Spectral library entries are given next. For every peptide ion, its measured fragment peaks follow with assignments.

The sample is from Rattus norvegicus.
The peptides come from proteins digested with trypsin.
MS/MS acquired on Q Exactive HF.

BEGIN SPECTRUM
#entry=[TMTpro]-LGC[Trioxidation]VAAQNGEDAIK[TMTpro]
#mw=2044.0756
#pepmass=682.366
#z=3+
110.071  13
120.081  17
136.076  6
159.076  2 (int(GE-CO))
172.072  5 (int(NG))
175.119  3
187.071  5 (int(GE))
200.103  7 (int(AQ))
226.082  4
230.170  7
232.177  4
233.180  4
243.109  4 (int(QN))
283.103  3 (int(NGE-H2O))
284.088  4 (int(GED-H2O))
297.119  3
301.114  4 (int(NGE))
302.098  4 (int(GED))
305.215  11 (cleaved tag)
323.225  12
348.257  6
367.125  3
371.168  3 (int(AQNG))
381.104  2
388.288  5
390.304  3 (a1)
399.114  2
412.147  3
416.141  5 (int(NGED))
418.299  20 (b1)
440.283  5
442.205  4
450.318  5
451.320  100 (y1)
465.245  3
475.320  15 (b2)
492.136  3
509.163  3
517.360  3
518.362  50
527.173  4
544.200  2
544.342  21
563.402  2
564.404  47 (y2)
598.211  4
615.416  6
625.312  2
626.314  49 (b3)
635.442  20 (y3)
642.408  5
643.410  98
697.388  13 (a4)
714.447  4
725.383  45 (b4)
750.469  28 (y4)
796.420  38 (b5)
867.458  7 (b6)
879.513  5 (y5)
936.532  8 (y6)
1050.578  4 (y7)
1165.578  3
1363.744  5
2044.243  5
END SPECTRUM
Probability: 0.90

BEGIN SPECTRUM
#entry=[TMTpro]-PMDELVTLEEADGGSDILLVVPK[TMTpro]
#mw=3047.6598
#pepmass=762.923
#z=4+
120.081  5
136.076  2
183.113  4 (int(VT-H2O))
187.144  4 (int(TL-CO))
201.123  2 (int(VT))
215.139  4 (int(TL))
227.175  2 (int(IL))
230.170  2
233.180  2
243.134  3 (int(EL))
245.077  2 (int(DE))
259.091  3 (int(EE))
296.197  3 (int(VVP))
305.214  3 (cleaved tag)
317.109  2 (int(DGGS))
323.225  2
344.181  3 (int(TLE))
348.257  3
372.174  1 (int(LEE))
388.288  3
430.193  2
432.136  2
451.320  16 (y1)
503.173  2
533.307  4 (b2)
543.277  1
545.220  2
547.370  4
548.373  100 (y2)
564.404  2
647.441  18 (y3)
648.335  9 (b3)
656.361  2
658.305  2
729.341  2
745.300  2
746.510  7 (y4)
749.382  2 (a4)
771.388  2
776.375  2
777.377  51 (b4)
856.332  2
858.384  2
859.593  4 (y5)
862.466  3 (a5)
874.341  2
889.456  2
890.461  54 (b5)
961.537  2 (a6)
972.677  2 (y6)
975.390  2
987.427  2
989.530  34 (b6)
1046.547  2
1072.567  34 (b7-H2O)
1090.577  25 (b7)
1185.651  10 (b8-H2O)
1203.662  4 (b8)
1332.704  5 (b9)
1461.749  2 (b10)
1525.916  3
1532.785  2 (b11)
1945.906  2 (b16-H2O)
2287.210  2
END SPECTRUM
Probability: 0.99

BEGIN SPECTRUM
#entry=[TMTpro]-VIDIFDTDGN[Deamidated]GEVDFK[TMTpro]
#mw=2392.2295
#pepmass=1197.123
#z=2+
120.081  2 (imm(F))
138.055  4
179.170  3
230.170  14
232.177  4
233.180  12
305.214  21 (cleaved tag)
376.288  23 (a1)
388.288  6
403.280  3
404.283  68 (b1)
451.320  36 (y1)
489.372  3 (a2)
517.367  29 (b2)
597.385  3
598.388  69 (y2)
631.391  4
632.394  99 (b3)
713.415  38 (y3)
717.483  6 (a4)
745.478  41 (b4)
812.483  22 (y4)
838.411  3
864.550  5 (a5)
892.546  23 (b5)
941.526  5 (y5)
980.538  3 (y6-H2O)
998.547  54 (y6)
1007.573  46 (b6)
1010.458  3
1013.470  5
1108.625  7 (b7)
1113.575  6 (y7)
1152.585  3 (y8-H2O)
1170.596  45 (y8)
1205.638  3 (b8-H2O)
1223.648  32 (b8)
1225.531  4
1229.546  4
1280.670  4 (b9)
1285.624  11 (y9)
1368.661  4 (y10-H2O)
1377.684  2 (b10-H2O)
1386.671  26 (y10)
1395.697  27 (b10)
1452.718  4 (b11)
1501.698  13 (y11)
1553.764  3 (a12)
1581.759  12 (b12)
1600.713  3
1648.766  15 (y12)
1680.831  6 (b13)
1761.850  9 (y13)
1777.846  2 (b14-H2O)
1795.856  14 (b14)
1876.875  5 (y14)
1942.926  3 (b15)
1989.963  5 (y15)
2214.080  3
2218.095  2
2232.099  11
2236.112  12
2374.223  13
2392.233  100
END SPECTRUM
Probability: 0.99